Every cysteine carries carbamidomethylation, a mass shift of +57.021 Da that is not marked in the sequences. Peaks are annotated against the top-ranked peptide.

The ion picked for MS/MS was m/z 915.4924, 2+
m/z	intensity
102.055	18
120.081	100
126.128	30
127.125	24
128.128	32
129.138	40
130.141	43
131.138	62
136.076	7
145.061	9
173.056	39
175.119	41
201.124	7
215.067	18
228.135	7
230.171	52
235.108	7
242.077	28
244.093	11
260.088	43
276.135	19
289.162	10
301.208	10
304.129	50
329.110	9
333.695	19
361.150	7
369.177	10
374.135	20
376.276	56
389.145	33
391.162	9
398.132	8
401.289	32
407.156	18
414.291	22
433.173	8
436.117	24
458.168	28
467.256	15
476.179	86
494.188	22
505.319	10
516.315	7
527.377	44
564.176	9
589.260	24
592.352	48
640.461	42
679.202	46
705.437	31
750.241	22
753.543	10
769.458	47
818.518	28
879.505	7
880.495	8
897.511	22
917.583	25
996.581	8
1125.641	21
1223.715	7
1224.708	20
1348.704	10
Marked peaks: 175.12 [y(1)]; 401.29 [y(3)]; 516.32 [y(4)]; 769.46 [y(7)]; 897.51 [y(8)]; 996.58 [y(9)]; 1223.72 [y(11)]; 173.06 [b(1)]; 260.09 [b(2)]; 407.16 [b(3)]; 494.19 [b(4)]; 879.51 [y(8)-H2O]; 880.50 [y(8)-NH3]; 242.08 [b(2)-H2O]; 389.15 [b(3)-H2O]; 476.18 [b(4)-H2O]; 589.26 [b(5)-H2O]; 145.06 [a(1)]; 369.18 [internal PGVD]; 102.06 [imm E]; 120.08 [imm F]
Best hit: [+43.0058]-ESFSLVQVQPGVDIIR (99%)
Calculated monoisotopic mass: 1828.9683 Da | Precursor mass error: +1.1 ppm | Share of listed intensity explained: 37% | Bonds covered: 11 of 15 | Source protein: Large proline-rich protein BAG6 (BAG6, P46379) | Species: Homo sapiens | Neutral mass: 1828.970 Da

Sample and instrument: The sample derives from Homo sapiens. Conditions of this sample: strain: U1810; material: lung cancer cell line cells; time: 32 h after transfection; method: TMT-10plex, HiRIEF, Q Exactive. Digested with trypsin. Fragmentation: HCD.